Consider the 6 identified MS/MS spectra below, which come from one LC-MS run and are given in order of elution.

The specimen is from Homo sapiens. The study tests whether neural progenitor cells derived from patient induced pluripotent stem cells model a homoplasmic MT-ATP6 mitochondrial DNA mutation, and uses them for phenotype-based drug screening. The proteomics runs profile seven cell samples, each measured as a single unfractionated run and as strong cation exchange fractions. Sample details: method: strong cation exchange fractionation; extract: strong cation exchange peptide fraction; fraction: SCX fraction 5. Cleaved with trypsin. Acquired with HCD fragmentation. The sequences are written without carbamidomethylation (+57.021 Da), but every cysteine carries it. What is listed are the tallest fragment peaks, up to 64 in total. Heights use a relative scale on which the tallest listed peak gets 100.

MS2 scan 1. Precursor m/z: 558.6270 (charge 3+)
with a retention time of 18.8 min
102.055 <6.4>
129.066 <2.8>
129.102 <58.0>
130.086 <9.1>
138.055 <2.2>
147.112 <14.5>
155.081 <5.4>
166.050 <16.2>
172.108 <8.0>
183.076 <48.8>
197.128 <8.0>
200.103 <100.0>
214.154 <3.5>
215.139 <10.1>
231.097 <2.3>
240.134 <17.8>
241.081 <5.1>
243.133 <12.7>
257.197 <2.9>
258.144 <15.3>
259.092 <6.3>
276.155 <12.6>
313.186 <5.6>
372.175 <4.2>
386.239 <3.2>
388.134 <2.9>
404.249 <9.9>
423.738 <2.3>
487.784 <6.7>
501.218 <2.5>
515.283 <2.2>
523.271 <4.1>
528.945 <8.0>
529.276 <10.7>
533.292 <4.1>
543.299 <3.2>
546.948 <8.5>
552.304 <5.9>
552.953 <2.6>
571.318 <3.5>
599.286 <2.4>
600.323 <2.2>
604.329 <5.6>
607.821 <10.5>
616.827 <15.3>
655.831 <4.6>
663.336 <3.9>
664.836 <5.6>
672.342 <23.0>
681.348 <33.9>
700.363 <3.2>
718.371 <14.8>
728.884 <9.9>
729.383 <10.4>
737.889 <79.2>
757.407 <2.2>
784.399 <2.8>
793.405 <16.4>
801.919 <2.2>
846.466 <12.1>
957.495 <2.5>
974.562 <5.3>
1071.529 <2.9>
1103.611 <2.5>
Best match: AQIEEEKKNAEKEK (prob. 99%)
Explained peaks:
147.112	y1+
276.155	y2+
404.249	y3+
533.292	y4+
604.329	y5+
718.371	y6+
846.466	y7+
423.738	y7++
974.562	y8+
487.784	y8++
1103.611	y9+
552.304	y9++
616.827	y10++
681.348	y11++
737.889	y12++
801.919	y13++
200.103	b2+
313.186	b3+
129.102	y1-H2O+
130.086	y1-NH3+
258.144	y2-H2O+
386.239	y3-H2O+
515.283	y4-H2O+
700.363	y6-H2O+
543.299	y9-H2O++
607.821	y10-H2O++
672.342	y11-H2O++
728.884	y12-H2O++
729.383	y12-NH3++
793.405	y13-NH3++
183.076	b2-NH3+
172.108	a2+
552.953	parent-NH3+++
215.139	int(IE-CO)
231.097	int(EE-CO)
241.081	int(EE-H2O)
243.133	int(IE)
257.197	int(KK)
259.092	int(EE)
372.175	int(IEE)
388.134	int(EEE)
501.218	int(IEEE)
102.055	immonium E

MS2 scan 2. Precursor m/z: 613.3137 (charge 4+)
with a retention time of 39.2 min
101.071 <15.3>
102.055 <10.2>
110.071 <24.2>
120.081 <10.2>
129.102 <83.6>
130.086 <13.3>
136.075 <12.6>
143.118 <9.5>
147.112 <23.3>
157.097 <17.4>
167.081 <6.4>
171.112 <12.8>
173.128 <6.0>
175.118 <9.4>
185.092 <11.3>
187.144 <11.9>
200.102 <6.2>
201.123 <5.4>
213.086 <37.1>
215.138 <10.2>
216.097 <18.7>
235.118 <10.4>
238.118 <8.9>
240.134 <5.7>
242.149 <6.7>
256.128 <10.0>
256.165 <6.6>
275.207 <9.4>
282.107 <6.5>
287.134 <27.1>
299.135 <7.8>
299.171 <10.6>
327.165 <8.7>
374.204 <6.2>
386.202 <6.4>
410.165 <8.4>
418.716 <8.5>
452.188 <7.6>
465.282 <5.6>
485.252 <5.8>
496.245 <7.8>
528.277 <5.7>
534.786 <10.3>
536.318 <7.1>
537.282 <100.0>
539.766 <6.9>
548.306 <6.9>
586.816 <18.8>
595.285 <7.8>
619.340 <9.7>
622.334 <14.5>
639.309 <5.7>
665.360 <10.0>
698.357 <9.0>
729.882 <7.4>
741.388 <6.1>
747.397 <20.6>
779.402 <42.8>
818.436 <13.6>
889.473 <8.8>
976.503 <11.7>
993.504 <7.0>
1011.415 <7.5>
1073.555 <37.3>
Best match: LTIHAENPDSQAVPSAAGAASGEKK picked at isotope +1 (prob. 90%)
Explained peaks:
147.112	y1+
275.207	y2+
548.306	y5+
619.340	y6+
747.397	y8+
374.204	y8++
818.436	y9+
889.473	y10+
976.503	y11+
1073.555	y12+
537.282	y12++
586.816	y13++
622.334	y14++
729.882	y16++
215.138	b2+
465.282	b4+
536.318	b5+
665.360	b6+
779.402	b7+
496.245	b9++
539.766	b10++
639.309	b12++
129.102	y1-H2O+
130.086	y1-NH3+
528.277	y12-H2O++
187.144	a2+
143.118	int(AV-CO)
157.097	int(PS-CO)
167.081	int(PS-H2O)
171.112	int(AV)
185.092	int(PS)
200.102	int(QA)
213.086	int(PD)
216.097	int(SQ)
238.118	int(PSA-H2O)
256.128	int(PSA)
287.134	int(SQA)
299.171	int(QAV)
327.165	int(PSAA)
386.202	int(SQAV)
452.188	int(HAEN)
101.071	immonium Q
102.055	immonium E
110.071	immonium H

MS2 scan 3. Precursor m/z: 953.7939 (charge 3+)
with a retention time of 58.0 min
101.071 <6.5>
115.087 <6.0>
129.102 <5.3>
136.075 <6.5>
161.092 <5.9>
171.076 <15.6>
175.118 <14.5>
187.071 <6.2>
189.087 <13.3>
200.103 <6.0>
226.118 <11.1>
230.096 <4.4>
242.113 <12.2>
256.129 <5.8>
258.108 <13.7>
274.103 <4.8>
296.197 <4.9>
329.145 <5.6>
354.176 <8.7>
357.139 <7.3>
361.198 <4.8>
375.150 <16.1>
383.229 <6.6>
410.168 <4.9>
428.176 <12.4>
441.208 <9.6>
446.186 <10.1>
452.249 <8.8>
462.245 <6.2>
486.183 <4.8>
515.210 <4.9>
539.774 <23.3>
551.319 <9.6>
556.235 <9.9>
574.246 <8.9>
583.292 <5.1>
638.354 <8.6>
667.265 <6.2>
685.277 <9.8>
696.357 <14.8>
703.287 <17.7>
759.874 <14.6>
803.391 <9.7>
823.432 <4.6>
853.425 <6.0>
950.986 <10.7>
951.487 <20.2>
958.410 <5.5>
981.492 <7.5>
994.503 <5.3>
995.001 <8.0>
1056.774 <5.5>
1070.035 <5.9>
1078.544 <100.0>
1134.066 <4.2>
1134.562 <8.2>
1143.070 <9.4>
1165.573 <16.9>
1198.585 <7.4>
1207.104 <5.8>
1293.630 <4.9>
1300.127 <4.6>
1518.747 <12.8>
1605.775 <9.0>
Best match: TSADAQEPASPVVSPQQSPPTSPHTWR picked at isotope +1 (prob. 90%)
Explained peaks:
175.118	y1+
361.198	y2+
462.245	y3+
696.357	y5+
981.492	y8+
1078.544	y9+
539.774	y9++
1165.573	y10+
583.292	y10++
1293.630	y11+
1518.747	y13+
759.874	y13++
1605.775	y14+
803.391	y14++
950.986	y17++
994.503	y18++
1143.070	y21++
1207.104	y22++
1300.127	y24++
189.087	b2+
375.150	b4+
446.186	b5+
574.246	b6+
703.287	b7+
958.410	b10+
1070.035	y20-NH3++
1134.066	y21-H2O++
1134.562	y21-NH3++
1198.585	y22-NH3++
171.076	b2-H2O+
242.113	b3-H2O+
357.139	b4-H2O+
428.176	b5-H2O+
556.235	b6-H2O+
685.277	b7-H2O+
161.092	a2+
187.071	int(AD)
200.103	int(AQ)
226.118	int(PQ)
256.129	int(PAS)
258.108	int(QE)
274.103	int(SAD)
296.197	int(PVV)
329.145	int(AQE)
354.176	int(PQQ)
383.229	int(SPVV)
441.208	int(SPQQ)
452.249	int(PASPV)
551.319	int(PASPVV)
101.071	immonium Q
951.487	y17++ isotope
995.001	y18++ isotope

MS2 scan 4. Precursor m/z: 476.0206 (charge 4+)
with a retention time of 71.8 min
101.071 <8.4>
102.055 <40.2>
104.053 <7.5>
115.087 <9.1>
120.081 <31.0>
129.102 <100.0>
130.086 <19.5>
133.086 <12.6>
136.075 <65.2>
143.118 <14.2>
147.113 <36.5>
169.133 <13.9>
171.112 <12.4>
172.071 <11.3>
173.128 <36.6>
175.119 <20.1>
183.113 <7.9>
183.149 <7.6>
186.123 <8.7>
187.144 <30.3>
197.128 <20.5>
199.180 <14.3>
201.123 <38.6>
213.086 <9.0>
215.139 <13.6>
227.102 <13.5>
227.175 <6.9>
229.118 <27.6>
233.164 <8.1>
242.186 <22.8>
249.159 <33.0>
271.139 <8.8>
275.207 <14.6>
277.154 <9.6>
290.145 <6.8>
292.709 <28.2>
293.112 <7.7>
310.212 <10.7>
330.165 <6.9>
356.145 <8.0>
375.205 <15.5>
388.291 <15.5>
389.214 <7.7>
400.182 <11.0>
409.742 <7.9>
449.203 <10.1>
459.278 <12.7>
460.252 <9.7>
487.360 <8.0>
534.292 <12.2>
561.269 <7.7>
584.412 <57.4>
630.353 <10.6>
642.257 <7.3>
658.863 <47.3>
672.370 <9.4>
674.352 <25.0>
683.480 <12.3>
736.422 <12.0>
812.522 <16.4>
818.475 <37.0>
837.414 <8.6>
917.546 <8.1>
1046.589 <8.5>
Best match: LKYEPEETVEVPVLKK (prob. 99%)
Explained peaks:
147.113	y1+
275.207	y2+
388.291	y3+
487.360	y4+
584.412	y5+
292.709	y5++
683.480	y6+
812.522	y7+
242.186	b2+
534.292	b4+
129.102	y1-H2O+
130.086	y1-NH3+
310.212	int(PVL)
330.165	int(ETV)
356.145	int(EPE)
102.055	immonium E
136.075	immonium Y

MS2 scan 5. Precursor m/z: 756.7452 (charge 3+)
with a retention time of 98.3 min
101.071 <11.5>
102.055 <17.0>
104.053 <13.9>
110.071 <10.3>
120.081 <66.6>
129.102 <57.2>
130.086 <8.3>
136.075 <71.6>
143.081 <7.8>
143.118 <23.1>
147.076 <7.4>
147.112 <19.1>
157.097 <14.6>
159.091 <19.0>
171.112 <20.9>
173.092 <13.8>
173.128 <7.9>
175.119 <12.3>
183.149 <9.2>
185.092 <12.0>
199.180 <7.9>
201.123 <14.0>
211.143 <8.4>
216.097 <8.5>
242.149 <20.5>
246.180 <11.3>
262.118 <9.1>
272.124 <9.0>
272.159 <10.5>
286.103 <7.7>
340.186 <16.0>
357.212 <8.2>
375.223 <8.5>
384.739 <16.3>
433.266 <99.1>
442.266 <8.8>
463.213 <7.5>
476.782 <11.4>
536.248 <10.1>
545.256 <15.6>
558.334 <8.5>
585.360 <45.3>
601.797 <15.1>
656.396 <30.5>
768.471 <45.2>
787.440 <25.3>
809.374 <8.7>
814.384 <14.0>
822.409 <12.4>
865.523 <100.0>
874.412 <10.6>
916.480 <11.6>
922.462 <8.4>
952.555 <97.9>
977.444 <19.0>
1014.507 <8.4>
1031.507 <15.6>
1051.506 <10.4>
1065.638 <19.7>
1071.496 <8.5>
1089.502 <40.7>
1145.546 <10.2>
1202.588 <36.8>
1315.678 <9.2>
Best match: KALEESESSQLISPPLAQAIR picked at isotope +1 (prob. 90%)
Explained peaks:
175.119	y1+
558.334	y5+
768.471	y7+
384.739	y7++
865.523	y8+
433.266	y8++
952.555	y9+
476.782	y9++
1065.638	y10+
442.266	b4+
874.412	b8+
1089.502	b10+
545.256	b10++
1202.588	b11+
601.797	b11++
1315.678	b12+
1071.496	b10-H2O+
536.248	b10-H2O++
157.097	int(SP-CO)
173.128	int(IS-CO)
183.149	int(PL-CO)
185.092	int(SP)
201.123	int(IS)
211.143	int(PL)
216.097	int(SQ)
242.149	int(QL)
101.071	immonium Q
102.055	immonium E

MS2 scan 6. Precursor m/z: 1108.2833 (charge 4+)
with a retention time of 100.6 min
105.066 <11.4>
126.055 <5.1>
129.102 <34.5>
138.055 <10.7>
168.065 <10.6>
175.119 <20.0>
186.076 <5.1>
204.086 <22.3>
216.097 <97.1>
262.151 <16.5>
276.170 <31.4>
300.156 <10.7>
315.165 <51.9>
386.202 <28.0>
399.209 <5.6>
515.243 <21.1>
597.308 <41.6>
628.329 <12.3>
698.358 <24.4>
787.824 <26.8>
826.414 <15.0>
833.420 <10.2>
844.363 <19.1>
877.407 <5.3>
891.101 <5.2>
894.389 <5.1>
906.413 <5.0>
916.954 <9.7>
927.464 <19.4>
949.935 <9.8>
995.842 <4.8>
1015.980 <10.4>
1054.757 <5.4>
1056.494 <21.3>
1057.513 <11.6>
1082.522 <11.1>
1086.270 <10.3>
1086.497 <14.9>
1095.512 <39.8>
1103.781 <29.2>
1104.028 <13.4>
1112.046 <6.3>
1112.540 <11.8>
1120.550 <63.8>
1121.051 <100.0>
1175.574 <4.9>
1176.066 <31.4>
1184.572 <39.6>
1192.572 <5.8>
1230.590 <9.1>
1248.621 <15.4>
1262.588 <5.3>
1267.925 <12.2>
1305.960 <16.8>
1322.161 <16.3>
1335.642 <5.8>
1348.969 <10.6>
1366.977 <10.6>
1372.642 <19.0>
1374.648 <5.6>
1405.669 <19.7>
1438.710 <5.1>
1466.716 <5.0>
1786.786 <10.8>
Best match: SQVAELNDDDKDDEIVFKQPISCVKEEIQETQTPTHSR picked at isotope +1 (prob. 90%)
Explained peaks:
175.119	y1+
262.151	y2+
399.209	y3+
597.308	y5+
698.358	y6+
826.414	y7+
927.464	y8+
1056.494	y9+
1184.572	y10+
1120.550	y19++
1248.621	y21++
1322.161	y22++
1267.925	y32+++
1086.270	y37++++
216.097	b2+
315.165	b3+
386.202	b4+
515.243	b5+
628.329	b6+
787.824	b14++
844.363	b15++
1786.786	b16+
1095.512	b19++
1082.522	b28+++
833.420	y14-H2O++
1112.046	y19-NH3++
1175.574	y20-H2O++
1176.066	y20-NH3++
1086.497	b19-H2O++
1103.781	parent-NH3++++
276.170	int(FK)
300.156	int(VAE)
1104.028	parent-NH3++++ isotope
1112.540	y19-NH3++ isotope
1121.051	y19++ isotope